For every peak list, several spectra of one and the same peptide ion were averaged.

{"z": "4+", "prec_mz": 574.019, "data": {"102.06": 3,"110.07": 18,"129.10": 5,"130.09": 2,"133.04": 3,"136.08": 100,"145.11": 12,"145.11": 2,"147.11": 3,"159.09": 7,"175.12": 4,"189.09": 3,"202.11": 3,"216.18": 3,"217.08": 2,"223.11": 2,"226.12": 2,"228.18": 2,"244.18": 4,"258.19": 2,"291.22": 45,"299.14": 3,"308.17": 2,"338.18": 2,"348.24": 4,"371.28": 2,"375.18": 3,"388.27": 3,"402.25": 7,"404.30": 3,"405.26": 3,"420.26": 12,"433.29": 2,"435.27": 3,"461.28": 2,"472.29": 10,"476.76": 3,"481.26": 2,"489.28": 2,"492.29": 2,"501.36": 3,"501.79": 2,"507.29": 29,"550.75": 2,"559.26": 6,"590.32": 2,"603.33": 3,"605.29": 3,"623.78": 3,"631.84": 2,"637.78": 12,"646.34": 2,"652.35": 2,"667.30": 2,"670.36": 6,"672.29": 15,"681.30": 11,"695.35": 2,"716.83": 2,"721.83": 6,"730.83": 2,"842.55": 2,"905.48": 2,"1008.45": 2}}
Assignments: [(291.22, "y1 +K[iTRAQ4plex]"), (420.26, "y2 +E"), (507.29, "y3 +S"), (670.36, "y4 +Y"), (244.18, "b1 +[iTRAQ4plex]-V"), (472.29, "b3 +LD"), (603.33, "b4 +M"), (1008.45, "b7 +MC[Carbamidomethyl]N"), (637.78, "b9++ +HE"), (681.30, "b10++ +S"), (730.83, "b11++ +V"), (402.25, "y2-H2O"), (489.28, "y3-H2O"), (652.35, "y4-H2O"), (672.29, "b10-H2O++"), (721.83, "b11-H2O++"), (216.18, "a1"), (189.09, "ES-CO internal"), (217.08, "ES internal"), (102.06, "immonium E"), (110.07, "immonium H"), (133.04, "immonium C(cam)"), (136.08, "immonium Y"), (145.11, "intact tag")]
Peptide: [iTRAQ4plex]-VLDMMC[Carbamidomethyl]NHESVYYSEK[iTRAQ4plex]
Probability correct: 99%
Other possibilities: n/a
Theoretical neutral mass: 2292.0468 Da | Bond coverage: 11 of 15 | Order not shown by the fragments: L2-D3, M5-N7, H8-E9

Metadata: The sample comes from Plasmodium falciparum. Fragmentation method: HCD.